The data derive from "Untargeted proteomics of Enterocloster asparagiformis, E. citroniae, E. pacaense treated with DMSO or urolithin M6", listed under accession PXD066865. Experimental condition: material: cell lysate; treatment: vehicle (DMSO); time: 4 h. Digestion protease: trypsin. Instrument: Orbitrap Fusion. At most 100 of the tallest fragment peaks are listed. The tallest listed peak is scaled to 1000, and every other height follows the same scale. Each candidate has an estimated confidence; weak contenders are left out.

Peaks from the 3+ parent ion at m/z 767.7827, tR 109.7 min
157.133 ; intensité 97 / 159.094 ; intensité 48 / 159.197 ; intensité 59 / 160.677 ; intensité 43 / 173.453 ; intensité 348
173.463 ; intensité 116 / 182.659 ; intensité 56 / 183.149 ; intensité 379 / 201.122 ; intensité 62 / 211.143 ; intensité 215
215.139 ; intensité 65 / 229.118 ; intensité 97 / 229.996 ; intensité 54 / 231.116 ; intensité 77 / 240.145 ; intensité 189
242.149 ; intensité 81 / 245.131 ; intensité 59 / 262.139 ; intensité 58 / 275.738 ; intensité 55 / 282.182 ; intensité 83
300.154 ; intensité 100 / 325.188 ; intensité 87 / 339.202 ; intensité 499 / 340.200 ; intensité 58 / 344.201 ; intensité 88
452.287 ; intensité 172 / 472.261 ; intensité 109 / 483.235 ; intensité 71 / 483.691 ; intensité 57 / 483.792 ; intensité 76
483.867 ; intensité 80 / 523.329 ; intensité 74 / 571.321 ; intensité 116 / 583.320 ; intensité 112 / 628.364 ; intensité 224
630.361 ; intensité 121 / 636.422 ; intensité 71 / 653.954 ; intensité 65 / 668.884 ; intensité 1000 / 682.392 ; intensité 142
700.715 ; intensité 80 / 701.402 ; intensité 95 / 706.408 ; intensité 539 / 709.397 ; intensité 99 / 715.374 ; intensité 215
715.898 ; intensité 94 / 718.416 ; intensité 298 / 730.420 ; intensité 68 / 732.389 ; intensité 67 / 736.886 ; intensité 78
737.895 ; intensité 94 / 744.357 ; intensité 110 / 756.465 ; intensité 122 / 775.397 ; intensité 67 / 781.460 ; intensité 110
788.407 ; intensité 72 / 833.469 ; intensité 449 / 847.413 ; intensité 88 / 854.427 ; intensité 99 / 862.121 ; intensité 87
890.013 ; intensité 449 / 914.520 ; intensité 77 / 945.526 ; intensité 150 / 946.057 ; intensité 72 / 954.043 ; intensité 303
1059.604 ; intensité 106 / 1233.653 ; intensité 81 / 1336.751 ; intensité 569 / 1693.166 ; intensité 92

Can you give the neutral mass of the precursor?
2300.326 Da, found by subtracting 1.00728 from the m/z and multiplying the difference by 3.

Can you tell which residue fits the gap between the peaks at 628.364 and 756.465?
A residue mass of 128.095, that of lysine (K), matches the observed gap of 128.101.

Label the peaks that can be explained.
y2 +DK 262.139; y6 628.364; y7 +K 756.465; y12 1336.751; y12(2+) 668.884; y13(2+) +V 718.416; y15(2+) +MV 833.469; y16(2+) +I 890.013; y17(2+) +Q 954.043; y19(3+) +PI 706.408; b3 +IAP 282.182; b5 +IQ 523.329; b17(2+) 914.520; y17-NH3(2+) 945.526; a2 157.133; internal PVQ 325.188; internal PIQ 339.202; internal IMV 344.201; internal PIQI 452.287; internal QIMV 472.261; internal PIQIMV 682.392; internal PVQQQK 709.397

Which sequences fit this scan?
IAPIQIMVVPVQQQKPGVLDK [99%]